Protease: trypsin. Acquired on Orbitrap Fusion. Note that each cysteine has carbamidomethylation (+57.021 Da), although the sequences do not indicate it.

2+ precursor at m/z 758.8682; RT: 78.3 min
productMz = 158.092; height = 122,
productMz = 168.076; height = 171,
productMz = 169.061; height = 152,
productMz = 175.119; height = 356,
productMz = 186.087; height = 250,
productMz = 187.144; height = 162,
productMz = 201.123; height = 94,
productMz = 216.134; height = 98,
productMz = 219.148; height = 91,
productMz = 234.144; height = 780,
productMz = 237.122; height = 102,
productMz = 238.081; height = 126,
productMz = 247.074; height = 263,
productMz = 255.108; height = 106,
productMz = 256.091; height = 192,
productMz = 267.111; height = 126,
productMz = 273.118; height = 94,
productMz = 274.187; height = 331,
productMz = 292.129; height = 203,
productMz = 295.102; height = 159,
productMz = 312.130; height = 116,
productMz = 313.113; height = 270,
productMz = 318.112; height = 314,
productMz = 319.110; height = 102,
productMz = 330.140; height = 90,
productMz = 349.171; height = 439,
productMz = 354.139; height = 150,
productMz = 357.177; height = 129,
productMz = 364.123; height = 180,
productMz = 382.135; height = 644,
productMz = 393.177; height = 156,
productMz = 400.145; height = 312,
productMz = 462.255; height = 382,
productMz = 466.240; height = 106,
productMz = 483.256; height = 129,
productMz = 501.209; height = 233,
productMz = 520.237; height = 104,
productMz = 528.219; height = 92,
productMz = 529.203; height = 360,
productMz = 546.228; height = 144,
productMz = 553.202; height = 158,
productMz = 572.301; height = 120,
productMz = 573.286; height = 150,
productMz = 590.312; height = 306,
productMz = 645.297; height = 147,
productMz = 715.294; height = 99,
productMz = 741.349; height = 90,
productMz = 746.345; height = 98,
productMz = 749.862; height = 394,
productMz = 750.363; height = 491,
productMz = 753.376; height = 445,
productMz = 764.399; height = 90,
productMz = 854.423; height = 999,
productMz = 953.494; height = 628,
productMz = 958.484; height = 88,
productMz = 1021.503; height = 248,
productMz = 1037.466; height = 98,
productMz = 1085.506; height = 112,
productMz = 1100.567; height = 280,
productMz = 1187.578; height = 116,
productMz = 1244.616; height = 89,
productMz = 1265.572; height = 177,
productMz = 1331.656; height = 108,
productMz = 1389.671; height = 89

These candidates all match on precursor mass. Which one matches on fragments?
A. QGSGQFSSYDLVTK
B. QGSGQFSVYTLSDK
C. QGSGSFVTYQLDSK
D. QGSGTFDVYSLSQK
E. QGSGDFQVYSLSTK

C fits best. Matching the b and y ions to the spectrum gives 6 for A, 8 for B, 13 for C, 6 for D and 6 for E.

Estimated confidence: 0.99
Labelled peaks:
158.092  a2
168.076  b2-H2O
169.061  b2-NH3
186.087  b2
201.123  int VT
216.134  y2-H2O
234.144  y2
255.108  b3-H2O
256.091  b3-NH3
273.118  b3
292.129  int YQ
312.130  b4-H2O
313.113  b4-NH3
330.140  b4
349.171  y3
357.177  int QLD
393.177  int TYQ
400.145  b5-NH3
462.255  y4
520.237  int YQLD
546.228  b6-H2O
572.301  y5-H2O
573.286  y5-NH3
590.312  y5
645.297  b7-H2O
746.345  b8-H2O
749.862  parent-H2O++
750.363  parent-H2O++ 13C
753.376  y6
854.423  y7
953.494  y8
1037.466  b10-H2O
1100.567  y9
1244.616  y11
1265.572  b12-H2O
1331.656  y12